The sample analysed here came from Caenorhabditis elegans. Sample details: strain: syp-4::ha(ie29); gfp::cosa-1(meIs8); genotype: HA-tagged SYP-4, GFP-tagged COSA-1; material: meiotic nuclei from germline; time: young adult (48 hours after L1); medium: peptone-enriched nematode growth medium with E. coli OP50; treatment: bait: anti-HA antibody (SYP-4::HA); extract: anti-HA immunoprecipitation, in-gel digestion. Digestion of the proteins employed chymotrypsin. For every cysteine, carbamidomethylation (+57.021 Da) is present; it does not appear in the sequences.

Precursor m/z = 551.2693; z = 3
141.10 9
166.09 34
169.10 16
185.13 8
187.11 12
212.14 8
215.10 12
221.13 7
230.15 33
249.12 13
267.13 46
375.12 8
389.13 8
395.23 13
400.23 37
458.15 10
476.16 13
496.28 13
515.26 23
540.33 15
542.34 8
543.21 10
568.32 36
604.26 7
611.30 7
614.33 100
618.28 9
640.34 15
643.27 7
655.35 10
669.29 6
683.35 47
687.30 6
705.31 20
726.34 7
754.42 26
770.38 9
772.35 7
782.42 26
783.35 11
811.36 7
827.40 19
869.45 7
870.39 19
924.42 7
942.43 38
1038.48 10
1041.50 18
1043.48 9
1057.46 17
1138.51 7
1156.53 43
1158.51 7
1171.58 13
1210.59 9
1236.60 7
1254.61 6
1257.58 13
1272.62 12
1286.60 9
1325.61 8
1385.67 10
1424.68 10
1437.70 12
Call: VDKRDPASGDDTKTF
Assignment confidence: 0.99
Modifications: none
Formula: C69H110N20O27
Calculated mass: 1650.7849 Da
Share of listed intensity explained: 59%
Bond coverage: 10 of 14
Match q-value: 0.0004
Fragment assignments:
internal-PA-CO 141.10
y1 166.09
internal-PA 169.10
a2 187.11
internal-TK-H2O 212.14
b2 215.10
internal-TK 230.15
y2-H2O 249.12
y2 267.13
internal-SGDD 375.12
internal-GDDT 389.13
y3 395.23
internal-DKR 400.23
y4 496.28
internal-DKRD 515.26
internal-PASGDD 543.21
y5 611.30
b5 614.33
y6 726.34
a7 754.42
b7 782.42
y7 783.35
b8 869.45
y8 870.39
y10 1038.48
b10 1041.50
b11-H2O 1138.51
b11 1156.53
b12 1257.58
b13 1385.67
y13 1437.70